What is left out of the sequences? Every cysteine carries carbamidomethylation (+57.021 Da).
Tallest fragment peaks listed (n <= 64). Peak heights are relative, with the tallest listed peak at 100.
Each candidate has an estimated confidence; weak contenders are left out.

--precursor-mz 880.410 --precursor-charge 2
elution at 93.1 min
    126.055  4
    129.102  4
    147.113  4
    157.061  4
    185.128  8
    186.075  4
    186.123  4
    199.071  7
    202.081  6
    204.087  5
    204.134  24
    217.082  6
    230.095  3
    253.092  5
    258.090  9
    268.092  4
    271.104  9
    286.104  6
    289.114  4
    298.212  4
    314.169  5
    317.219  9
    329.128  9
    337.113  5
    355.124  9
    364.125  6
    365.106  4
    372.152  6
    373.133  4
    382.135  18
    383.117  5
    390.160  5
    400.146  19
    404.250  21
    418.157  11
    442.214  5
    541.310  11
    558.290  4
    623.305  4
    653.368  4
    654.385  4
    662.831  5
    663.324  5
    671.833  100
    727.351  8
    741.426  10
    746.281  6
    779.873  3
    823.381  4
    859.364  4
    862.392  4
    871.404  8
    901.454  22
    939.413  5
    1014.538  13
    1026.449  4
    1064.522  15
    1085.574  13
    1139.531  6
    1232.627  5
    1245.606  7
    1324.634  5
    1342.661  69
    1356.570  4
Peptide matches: {"GGSSEPCALCSLHSIGK": "99%"}
Molecular formula: C71H118N22O26S2; Bonds covered: 15 of 16; From protein: Macrophage migration inhibitory factor (MIF, P14174); Position in protein: 51-67; Organism: Homo sapiens; Observed mass: 1758.805 Da
Fragment annotation: {"129.102": "y1-18", "147.113": "y1", "185.128": "internal AL", "186.123": "y2-18", "199.071": "internal SE-18", "202.081": "b3", "204.134": "y2", "217.082": "internal SE", "230.095": "internal PC-28", "258.090": "internal PC", "271.104": "b4-18", "289.114": "b4", "317.219": "y3", "329.128": "internal PCA", "390.160": "a5", "400.146": "b5-18", "404.250": "y4", "418.157": "b5", "442.214": "internal PCAL", "541.310": "y5", "623.305": "y11^2", "654.385": "y6", "662.831": "y12-18^2", "663.324": "y12-17^2", "671.833": "y12^2", "727.351": "y13-18^2", "741.426": "y7", "746.281": "b8", "779.873": "y14^2", "823.381": "y15^2", "859.364": "b9", "871.404": "precursor-18^2", "901.454": "y8", "1014.538": "y9", "1085.574": "y10", "1245.606": "y11", "1324.634": "y12-18", "1342.661": "y12", "1356.570": "b13"}

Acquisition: Material from Homo sapiens was analysed. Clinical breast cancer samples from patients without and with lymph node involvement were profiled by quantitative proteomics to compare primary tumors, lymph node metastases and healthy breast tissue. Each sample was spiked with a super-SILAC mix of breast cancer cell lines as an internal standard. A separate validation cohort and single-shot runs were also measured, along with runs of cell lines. Acquired with HCD fragmentation.